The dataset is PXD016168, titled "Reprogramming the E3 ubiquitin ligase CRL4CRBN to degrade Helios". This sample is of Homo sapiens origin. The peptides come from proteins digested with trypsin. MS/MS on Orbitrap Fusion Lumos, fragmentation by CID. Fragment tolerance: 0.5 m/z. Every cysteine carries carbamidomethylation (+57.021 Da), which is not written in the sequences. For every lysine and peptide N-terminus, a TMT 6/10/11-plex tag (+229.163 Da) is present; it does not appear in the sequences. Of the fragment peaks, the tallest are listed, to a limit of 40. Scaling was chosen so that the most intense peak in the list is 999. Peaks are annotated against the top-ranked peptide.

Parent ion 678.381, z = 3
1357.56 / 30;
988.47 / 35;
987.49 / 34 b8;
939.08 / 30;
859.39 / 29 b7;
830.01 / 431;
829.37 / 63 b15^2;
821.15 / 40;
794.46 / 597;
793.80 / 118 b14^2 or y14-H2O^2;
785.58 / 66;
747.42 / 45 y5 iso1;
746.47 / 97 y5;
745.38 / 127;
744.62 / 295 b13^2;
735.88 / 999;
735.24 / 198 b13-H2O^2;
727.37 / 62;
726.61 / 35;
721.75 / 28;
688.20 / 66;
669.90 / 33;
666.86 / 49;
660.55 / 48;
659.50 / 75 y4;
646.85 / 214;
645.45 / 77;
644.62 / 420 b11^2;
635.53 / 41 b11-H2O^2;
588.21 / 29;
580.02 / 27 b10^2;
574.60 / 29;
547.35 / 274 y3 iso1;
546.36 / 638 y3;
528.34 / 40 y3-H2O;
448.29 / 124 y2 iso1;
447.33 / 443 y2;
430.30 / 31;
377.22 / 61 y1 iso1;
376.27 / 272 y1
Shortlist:
#1 SIGSAVDQGNESIVAK (prob. 99%)
Mods: only the fixed ones | Calculated mass: 2032.1206 Da | Explained intensity: 52% | Source protein: Rac GTPase-activating protein 1 (RACGAP1, Q9H0H5) | Neutral mass: 2032.121 Da